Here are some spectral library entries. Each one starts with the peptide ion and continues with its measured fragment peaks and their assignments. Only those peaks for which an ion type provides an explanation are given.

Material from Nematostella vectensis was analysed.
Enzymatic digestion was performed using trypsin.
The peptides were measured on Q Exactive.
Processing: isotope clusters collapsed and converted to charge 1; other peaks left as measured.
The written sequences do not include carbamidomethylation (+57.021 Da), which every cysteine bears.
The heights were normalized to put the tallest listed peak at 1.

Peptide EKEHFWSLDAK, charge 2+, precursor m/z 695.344
110.07 0.20 immonium H
129.10 1.00 y1-H2O+
130.09 0.24 y1-NH3+
147.11 0.46 y1+
200.14 0.17 y2-H2O+
201.12 0.05 y2-NH3+
218.15 0.99 y2+
240.13 0.26 b2-H2O+
258.14 0.11 b2+
267.11 0.11 internal EH
333.18 0.15 y3+
369.18 0.11 b3-H2O+
387.19 0.14 b3+
414.18 0.05 internal EHF
446.26 0.06 y4+
496.25 0.04 a4+
506.23 0.06 b4-H2O+
524.25 0.09 b4+
533.29 0.21 y5+
653.30 0.11 b5-H2O+
671.32 0.10 b5+
719.37 0.33 y6+
839.38 0.05 b6-H2O+
866.44 0.40 y7+
944.42 0.05 b7+
1003.49 0.34 y8+
1039.49 0.05 b8-H2O+
1132.54 0.17 y9+
1154.52 0.17 b9-H2O+
1172.53 0.27 b9+
1243.58 0.05 b10+
Reliability: 0.99

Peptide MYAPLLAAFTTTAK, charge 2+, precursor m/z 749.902
104.05 0.33 immonium M
120.08 0.62 immonium F
129.10 0.58 y1-H2O+
130.09 0.21 y1-NH3+
136.08 0.34 immonium Y
147.11 0.30 y1+
201.12 0.24 y2-NH3+
267.12 1.00 a2+
295.11 0.63 b2+
324.23 0.19 internal PLL
366.15 0.35 b3+
668.36 0.18 y6+
739.40 0.29 y7+
810.43 0.46 y8+
923.52 0.46 y9+
1133.66 0.81 y11+
Reliability: 0.99

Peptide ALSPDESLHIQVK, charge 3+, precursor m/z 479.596
110.07 0.25 immonium H
129.10 0.33 y1-H2O+
130.09 0.17 y1-NH3+
147.11 0.26 y1+
157.10 0.19 internal SP-CO
157.13 0.92 a2+
173.13 0.06 internal LS-CO
185.09 0.13 internal SP
185.13 0.39 b2+
201.12 0.11 internal LS
213.09 0.13 internal PD
246.18 0.12 y2+
272.16 0.07 b3+
300.12 0.09 internal SPD
342.13 0.06 internal PDE
374.24 0.09 y3+
487.32 0.15 y4+
624.38 0.26 y5+
737.46 0.09 y6+
824.50 0.17 y7+
953.54 0.19 y8+
1068.57 0.40 y9+
1147.61 0.08 y10-H2O+
1165.62 1.00 y10+
1234.64 0.09 y11-H2O+
1252.65 0.41 y11+
Reliability: 0.99